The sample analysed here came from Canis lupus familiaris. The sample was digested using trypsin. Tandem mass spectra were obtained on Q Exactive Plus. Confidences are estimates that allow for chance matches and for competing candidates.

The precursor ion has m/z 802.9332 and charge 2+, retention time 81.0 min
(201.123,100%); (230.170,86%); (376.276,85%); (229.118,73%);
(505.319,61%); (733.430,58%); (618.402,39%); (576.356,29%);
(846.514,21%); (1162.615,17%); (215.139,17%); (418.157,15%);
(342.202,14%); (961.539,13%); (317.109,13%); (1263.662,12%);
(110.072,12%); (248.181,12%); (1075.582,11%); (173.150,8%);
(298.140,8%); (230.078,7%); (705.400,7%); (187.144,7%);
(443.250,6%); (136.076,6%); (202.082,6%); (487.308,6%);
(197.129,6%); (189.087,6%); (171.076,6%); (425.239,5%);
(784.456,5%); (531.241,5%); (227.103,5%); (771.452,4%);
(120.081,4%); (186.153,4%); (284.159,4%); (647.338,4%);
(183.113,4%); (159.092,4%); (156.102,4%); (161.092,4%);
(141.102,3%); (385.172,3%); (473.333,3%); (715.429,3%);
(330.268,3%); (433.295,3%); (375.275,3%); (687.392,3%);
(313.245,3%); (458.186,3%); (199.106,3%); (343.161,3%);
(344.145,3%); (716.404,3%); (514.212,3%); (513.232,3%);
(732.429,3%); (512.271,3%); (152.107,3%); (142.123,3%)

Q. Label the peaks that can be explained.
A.
* 161.092 = internal TS-CO
* 171.076 = internal TS-H2O
* 187.144 = internal LT-CO
* 189.087 = internal TS
* 197.129 = internal LT-H2O
* 201.123 = a2
* 202.082 = internal SN
* 215.139 = internal LT
* 229.118 = b2
* 230.078 = internal ND
* 230.170 = tag ion
* 317.109 = internal SND
* 342.202 = b3
* 343.161 = internal NDI
* 344.145 = internal DID
* 376.276 = y1
* 418.157 = internal TSND
* 425.239 = b4-H2O
* 443.250 = b4
* 458.186 = internal NDID
* 487.308 = y2-H2O
* 505.319 = y2
* 512.271 = b5-H2O
* 618.402 = y3
* 716.404 = y4-NH3
* 733.430 = y4
* 846.514 = y5
* 961.539 = y6
* 1075.582 = y7
* 1162.615 = y8
* 1263.662 = y9

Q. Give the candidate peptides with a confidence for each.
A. DILTSNDIDIEK[TMT6plex]
Est. probability: 99%

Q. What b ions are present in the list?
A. b2, b3 and b4.

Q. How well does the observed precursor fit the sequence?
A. Using the theoretical m/z of 802.9327, one obtains an error of +0.7 ppm.

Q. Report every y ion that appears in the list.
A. y1, y2, y3, y4, y5, y6, y7, y8 and y9.